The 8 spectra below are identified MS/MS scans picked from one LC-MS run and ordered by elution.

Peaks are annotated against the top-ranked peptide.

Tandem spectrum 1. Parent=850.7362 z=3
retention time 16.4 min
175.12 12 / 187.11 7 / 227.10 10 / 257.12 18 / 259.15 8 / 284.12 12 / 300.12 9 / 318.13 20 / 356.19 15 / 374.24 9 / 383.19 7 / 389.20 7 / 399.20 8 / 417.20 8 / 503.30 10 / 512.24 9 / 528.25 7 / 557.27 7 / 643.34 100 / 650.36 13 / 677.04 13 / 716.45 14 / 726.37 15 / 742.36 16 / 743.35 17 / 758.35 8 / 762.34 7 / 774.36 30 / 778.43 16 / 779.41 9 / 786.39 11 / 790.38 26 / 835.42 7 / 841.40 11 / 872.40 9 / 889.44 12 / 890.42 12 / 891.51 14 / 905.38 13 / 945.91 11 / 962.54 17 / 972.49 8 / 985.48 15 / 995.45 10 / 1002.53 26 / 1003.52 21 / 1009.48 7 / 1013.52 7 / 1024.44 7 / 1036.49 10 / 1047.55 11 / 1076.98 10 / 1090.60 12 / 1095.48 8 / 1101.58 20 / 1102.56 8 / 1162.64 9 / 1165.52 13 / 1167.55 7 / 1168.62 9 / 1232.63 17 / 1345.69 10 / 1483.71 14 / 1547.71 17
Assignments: internal-PEG (284.12); b3-H2O (300.12); b3 (318.13); y3 (374.24); internal-PEGV (383.19); a4 (389.20); b4 (417.20); internal-PEGVE (512.24); b6-H2O (557.27); y6 (643.34); y14-CH4SO++ (742.36); b8-H2O (743.35); y14++ (774.36); y7 (790.38); b9-H2O (872.40); y8 (889.44); b9 (890.42); b10-H2O (985.48); y9 (1036.49); y10 (1165.52); y14-CH4SO (1483.71); y14 (1547.71)
Peptide: TTDVTGSVELPEGVEM[Oxidation]VM[Oxidation]PGDNLK 90%
Modified residues: oxidation on M16 and oxidation on M18; Molecular formula: C106H176N26O42S2; Precursor mass error: -0.4 ppm; Cleavages seen: 10 of 23; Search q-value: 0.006; Residues whose order the peaks leave open: T1-D3, T5-E9, P11-V14, P19-D21, N22-K24

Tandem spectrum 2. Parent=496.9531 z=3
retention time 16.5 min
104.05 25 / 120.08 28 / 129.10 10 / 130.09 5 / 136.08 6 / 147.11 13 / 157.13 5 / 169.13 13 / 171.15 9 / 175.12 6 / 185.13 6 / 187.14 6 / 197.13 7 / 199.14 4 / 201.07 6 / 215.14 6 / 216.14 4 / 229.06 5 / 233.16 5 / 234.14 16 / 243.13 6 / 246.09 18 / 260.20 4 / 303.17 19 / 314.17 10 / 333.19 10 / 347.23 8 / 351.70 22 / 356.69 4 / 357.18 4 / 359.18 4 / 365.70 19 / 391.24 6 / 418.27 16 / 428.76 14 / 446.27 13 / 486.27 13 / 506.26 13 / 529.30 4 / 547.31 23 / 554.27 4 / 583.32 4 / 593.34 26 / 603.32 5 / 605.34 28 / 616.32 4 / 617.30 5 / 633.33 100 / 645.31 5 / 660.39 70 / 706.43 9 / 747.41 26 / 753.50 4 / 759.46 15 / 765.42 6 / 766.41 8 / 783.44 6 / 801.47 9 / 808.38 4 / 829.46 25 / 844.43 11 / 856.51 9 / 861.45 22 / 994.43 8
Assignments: immonium F (120.08); y1-H2O (129.10); y1-NH3 (130.09); y1 (147.11); internal-AI-CO (157.13); internal-PV-CO (169.13); internal-AI (185.13); internal-PV (197.13); internal-LE-CO (215.14); y2-H2O (216.14); y2 (234.14); internal-LE (243.13); internal-LEA (314.17); y3 (347.23); b6-H2O++ (356.69); b6-NH3++ (357.18); b6++ (365.70); y4 (418.27); y8++ (428.76); b4 (486.27); y5-H2O (529.30); y5 (547.31); a5 (605.34); b5 (633.33); y6 (660.39); y7 (759.46); b7 (829.46); y8 (856.51)
Peptide: LRESFPVLEAISK 99%
Modified residues: none; Molecular formula: C68H113N17O20; Precursor mass error: +1.8 ppm; Cleavages seen: 9 of 12; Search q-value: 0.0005; Residues whose order the peaks leave open: L1-S4

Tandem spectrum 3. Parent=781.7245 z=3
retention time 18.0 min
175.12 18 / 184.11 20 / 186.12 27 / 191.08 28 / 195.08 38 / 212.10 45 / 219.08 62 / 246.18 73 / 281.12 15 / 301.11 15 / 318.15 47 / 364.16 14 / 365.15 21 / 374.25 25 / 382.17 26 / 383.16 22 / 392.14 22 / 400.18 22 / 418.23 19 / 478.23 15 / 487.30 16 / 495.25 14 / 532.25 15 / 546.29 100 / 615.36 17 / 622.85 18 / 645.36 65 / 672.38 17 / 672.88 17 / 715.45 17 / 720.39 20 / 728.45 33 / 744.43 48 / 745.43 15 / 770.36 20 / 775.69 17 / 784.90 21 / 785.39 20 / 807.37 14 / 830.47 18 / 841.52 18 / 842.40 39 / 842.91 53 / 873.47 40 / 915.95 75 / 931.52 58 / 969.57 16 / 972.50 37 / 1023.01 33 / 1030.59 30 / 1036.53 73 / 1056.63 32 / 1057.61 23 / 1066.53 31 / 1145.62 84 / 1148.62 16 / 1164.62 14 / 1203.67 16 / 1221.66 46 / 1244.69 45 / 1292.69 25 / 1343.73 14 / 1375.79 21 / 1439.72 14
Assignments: a2 (184.11); internal-GK (186.12); b2-NH3 (195.08); b2 (212.10); y2 (246.18); b3-H2O (281.12); internal-GAGD (301.11); b4-H2O (382.17); b4-NH3 (383.16); b4 (400.18); y4 (418.23); internal-GKYE (478.23); b5-H2O (495.25); y6 (546.29); y7 (645.36); y14++ (720.39); y8 (744.43); y15++ (784.90); y9 (873.47); y17++ (915.95); y18++ (972.50); y19++ (1023.01); y10 (1036.53); y20++ (1066.53); y11 (1164.62); y12 (1221.66); y13 (1292.69)
Peptide: NPSTLFDEFAGKYEVVGAGDVK 99%
Modified residues: none; Molecular formula: C106H159N25O35; Precursor mass error: +3.7 ppm; Cleavages seen: 16 of 21; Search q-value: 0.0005; Residues whose order the peaks leave open: N1-P2, F6-D7, G17-A18, G19-D20, V21-K22

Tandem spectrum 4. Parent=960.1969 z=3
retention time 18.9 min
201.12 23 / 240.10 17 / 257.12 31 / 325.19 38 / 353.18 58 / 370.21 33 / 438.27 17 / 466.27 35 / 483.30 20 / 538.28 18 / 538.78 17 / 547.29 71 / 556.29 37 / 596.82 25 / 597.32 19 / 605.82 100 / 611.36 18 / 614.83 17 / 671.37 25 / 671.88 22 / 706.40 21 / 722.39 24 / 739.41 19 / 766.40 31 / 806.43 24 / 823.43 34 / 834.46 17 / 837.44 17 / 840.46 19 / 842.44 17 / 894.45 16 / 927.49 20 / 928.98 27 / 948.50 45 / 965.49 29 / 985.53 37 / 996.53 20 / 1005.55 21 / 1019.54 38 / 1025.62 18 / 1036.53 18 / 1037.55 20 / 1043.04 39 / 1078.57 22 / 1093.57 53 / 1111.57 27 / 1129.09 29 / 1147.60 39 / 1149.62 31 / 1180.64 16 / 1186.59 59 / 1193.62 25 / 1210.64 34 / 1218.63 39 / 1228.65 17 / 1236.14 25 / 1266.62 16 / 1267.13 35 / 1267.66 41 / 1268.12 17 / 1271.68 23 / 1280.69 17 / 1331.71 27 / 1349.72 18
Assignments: b2-NH3 (240.10); b2 (257.12); b3-NH3 (353.18); b3 (370.21); b4-NH3 (466.27); b4 (483.30); b5 (611.36); b6-NH3 (722.39); b6 (739.41); b7-NH3 (823.43); b7 (840.46); b8 (927.49); b18-H2O++ (996.53); b18++ (1005.55); y10 (1025.62); b10-H2O (1111.57); b22-NH3++ (1180.64); b11-H2O (1210.64); b11 (1228.65); b24-NH3++ (1280.69)
Peptide: QQILQQTSTTVLAQANQRPQAALSLLG 90%
Modified residues: none; Molecular formula: C123H212N38O41; Precursor mass error: +0.6 ppm; Cleavages seen: 10 of 26; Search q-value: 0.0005; Residues whose order the peaks leave open: T9-V11, L12-Q17, P19-G27

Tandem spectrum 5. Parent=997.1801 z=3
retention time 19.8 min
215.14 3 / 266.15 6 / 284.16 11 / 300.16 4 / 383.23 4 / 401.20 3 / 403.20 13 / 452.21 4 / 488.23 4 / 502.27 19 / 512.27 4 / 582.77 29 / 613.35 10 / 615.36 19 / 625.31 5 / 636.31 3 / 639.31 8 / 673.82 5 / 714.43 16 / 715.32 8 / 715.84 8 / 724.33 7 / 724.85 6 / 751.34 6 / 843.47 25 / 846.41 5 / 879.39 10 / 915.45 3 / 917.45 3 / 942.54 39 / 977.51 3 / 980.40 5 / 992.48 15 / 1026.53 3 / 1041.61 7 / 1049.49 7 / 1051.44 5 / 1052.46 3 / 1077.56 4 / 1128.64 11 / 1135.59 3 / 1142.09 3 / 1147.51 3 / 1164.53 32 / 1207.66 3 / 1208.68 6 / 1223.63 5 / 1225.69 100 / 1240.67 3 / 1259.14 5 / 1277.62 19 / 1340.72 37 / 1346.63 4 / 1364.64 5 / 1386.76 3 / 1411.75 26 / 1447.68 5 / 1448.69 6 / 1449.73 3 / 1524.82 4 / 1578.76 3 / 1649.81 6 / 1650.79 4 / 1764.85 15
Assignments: internal-TL (215.14); internal-PSV-H2O (266.15); internal-PSV (284.16); internal-LAD (300.16); internal-PSVV (383.23); internal-TLAD (401.20); y3 (403.20); b9-NH3++ (488.23); y4 (502.27); b11++ (582.77); y11++ (613.35); y5 (615.36); b6 (636.31); b12++ (639.31); b13-H2O++ (673.82); b7 (751.34); y7 (843.47); b8 (879.39); y8 (942.54); b9 (992.48); y9 (1041.61); b10 (1049.49); y10 (1128.64); b11-NH3 (1147.51); b11 (1164.53); y11 (1225.69); b12 (1277.62); y12 (1340.72); b13-H2O (1346.63); b13 (1364.64); y13 (1411.75); b14-H2O (1447.68); b14-H2O M+1 (1448.69); y14 (1524.82); b15 (1578.76); b16 (1649.81); b17 (1764.85)
Peptide: IAANEHDQLGDISTLADPSVVDILVNNR 99%
Modified residues: none; Molecular formula: C127H209N37O46; Precursor mass error: +1.1 ppm; Cleavages seen: 19 of 27; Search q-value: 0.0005; Residues whose order the peaks leave open: I1-H6, D22-I23, N26-R28

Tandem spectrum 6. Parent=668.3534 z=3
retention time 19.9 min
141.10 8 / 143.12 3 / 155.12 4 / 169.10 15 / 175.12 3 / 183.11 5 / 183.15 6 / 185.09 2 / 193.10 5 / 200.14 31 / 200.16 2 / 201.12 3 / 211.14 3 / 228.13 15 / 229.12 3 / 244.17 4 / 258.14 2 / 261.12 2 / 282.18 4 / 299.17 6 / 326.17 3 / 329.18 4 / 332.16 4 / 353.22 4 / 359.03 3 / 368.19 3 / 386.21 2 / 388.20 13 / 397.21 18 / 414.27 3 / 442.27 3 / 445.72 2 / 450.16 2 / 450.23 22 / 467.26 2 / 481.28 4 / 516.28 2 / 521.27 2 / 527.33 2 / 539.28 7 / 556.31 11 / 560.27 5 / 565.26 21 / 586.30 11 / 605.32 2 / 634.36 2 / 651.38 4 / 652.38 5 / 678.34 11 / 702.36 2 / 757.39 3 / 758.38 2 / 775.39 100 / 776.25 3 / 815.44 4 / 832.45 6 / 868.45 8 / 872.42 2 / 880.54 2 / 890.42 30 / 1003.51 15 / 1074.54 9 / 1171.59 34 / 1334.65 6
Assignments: internal-PA-CO (141.10); internal-PA (169.10); y1 (175.12); internal-SL-H2O (183.11); internal-PL-CO (183.15); a2 (200.14); internal-SL (201.12); internal-PL (211.14); b2 (228.13); internal-ID (229.12); internal-SLG (258.14); internal-YP (261.12); internal-PAI (282.18); b3 (299.17); internal-IDP (326.17); internal-ASLG (329.18); internal-YPA (332.16); b4-H2O (368.19); b4 (386.21); y7++ (388.20); internal-PAID (397.21); y8++ (445.72); y4 (450.23); b5-H2O (481.28); b6-NH3 (539.28); b6 (556.31); y5 (565.26); y11++ (586.30); b7-H2O (651.38); y6 (678.34); y7-H2O (757.39); y7 (775.39); b8-NH3 (815.44); b8 (832.45); y8 (890.42); y9 (1003.51); y10 (1074.54); y11 (1171.59); y12 (1334.65)
Peptide: NIASLGIYPAIDPLDSTSR 99%
Modified residues: none; Molecular formula: C88H143N23O30; Precursor mass error: +0.6 ppm; Cleavages seen: 14 of 18; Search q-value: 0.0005; Residues whose order the peaks leave open: N1-I2, L5-G6, S16-S18

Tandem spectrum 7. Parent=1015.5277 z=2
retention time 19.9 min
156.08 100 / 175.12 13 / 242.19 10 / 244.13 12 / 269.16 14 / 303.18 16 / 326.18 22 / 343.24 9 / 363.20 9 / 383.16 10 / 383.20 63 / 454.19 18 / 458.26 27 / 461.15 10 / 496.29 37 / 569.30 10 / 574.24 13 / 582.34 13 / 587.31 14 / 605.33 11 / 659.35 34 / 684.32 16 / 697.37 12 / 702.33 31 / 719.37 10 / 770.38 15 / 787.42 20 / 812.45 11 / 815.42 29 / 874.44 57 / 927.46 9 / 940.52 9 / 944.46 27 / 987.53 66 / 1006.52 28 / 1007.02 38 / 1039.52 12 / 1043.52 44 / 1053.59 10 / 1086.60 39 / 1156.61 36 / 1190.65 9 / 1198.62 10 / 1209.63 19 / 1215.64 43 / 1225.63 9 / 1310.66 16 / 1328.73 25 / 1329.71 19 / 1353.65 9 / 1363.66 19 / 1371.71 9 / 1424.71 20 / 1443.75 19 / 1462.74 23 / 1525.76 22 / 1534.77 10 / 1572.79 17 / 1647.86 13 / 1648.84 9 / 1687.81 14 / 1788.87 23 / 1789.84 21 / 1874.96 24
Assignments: y1 (156.08); b2 (242.19); y2 (269.16); y3 (326.18); b3 (343.24); y4 (383.20); b4 (458.26); internal-TDED (461.15); y5 (496.29); b5-H2O (569.30); b5 (587.31); y6 (659.35); b6-H2O (684.32); b6 (702.33); y7-NH3 (770.38); y7 (787.42); b7 (815.42); y8 (874.44); b8 (944.46); y9 (987.53); p-H2O++ (1006.52); p-NH3++ (1007.02); b9 (1043.52); y10 (1086.60); b10 (1156.61); y11-NH3 (1198.62); y11 (1215.64); b11-H2O (1225.63); y12 (1328.73); b12 (1371.71); y13 (1443.75); b13 (1534.77); y14 (1572.79); b14 (1647.86); y15 (1687.81); y16 (1788.87); b17 (1874.96)
Peptide: KLTDEDIEVLSQYLGGLH 99%
Modified residues: none; Molecular formula: C90H144N22O31; Precursor mass error: +2.0 ppm; Cleavages seen: 16 of 17; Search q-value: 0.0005; Residues whose order the peaks leave open: K1-L2

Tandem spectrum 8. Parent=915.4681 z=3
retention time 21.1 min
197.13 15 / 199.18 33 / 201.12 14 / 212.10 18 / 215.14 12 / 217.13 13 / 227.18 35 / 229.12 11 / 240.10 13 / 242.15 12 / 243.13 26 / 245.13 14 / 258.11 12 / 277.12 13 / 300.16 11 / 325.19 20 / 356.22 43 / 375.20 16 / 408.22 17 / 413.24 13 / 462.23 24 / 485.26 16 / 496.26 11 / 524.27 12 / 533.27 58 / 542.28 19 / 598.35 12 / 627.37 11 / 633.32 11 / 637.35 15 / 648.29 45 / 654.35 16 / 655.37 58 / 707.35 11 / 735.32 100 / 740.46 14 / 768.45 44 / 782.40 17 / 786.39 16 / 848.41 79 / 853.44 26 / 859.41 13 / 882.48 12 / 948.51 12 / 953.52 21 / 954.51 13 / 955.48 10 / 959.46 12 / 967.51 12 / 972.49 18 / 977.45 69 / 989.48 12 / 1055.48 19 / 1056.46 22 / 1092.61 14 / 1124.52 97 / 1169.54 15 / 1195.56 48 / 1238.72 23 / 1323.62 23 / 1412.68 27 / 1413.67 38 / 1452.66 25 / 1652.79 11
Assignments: internal-LT-H2O (197.13); a2 (199.18); internal-TV (201.12); internal-PN (212.10); internal-LT (215.14); b2 (227.18); internal-VE (229.12); internal-EQ-H2O (240.10); internal-LE (243.13); internal-EQ (258.11); internal-FE (277.12); internal-IEG (300.16); internal-LPN (325.19); b3 (356.22); y3 (375.20); internal-IEGL (413.24); y4 (462.23); internal-LEIE (485.26); y5 (533.27); b5 (598.35); a6 (627.37); b6-H2O (637.35); y6 (648.29); internal-PNLTVE (654.35); b6 (655.37); y7 (735.32); a7 (740.46); b7 (768.45); y8 (848.41); y9 (977.45); y10 (1124.52); y11 (1195.56); y12 (1323.62); y13 (1452.66); y15 (1652.79)
Peptide: ILEIEGLPNLTVEQAFELSDASAER 99%
Modified residues: none; Molecular formula: C120H194N30O43; Precursor mass error: -3.3 ppm; Cleavages seen: 17 of 24; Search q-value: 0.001; Residues whose order the peaks leave open: I4-E5, P8-L10, T11-V12, A23-R25

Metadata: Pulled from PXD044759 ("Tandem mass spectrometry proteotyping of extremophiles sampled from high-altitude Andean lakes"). Sample details: organism: unclassified Chromatiaceae bacterium; strain: isolate SS13; material: cells. The protease used was trypsin. Acquisition was done on Q Exactive HF.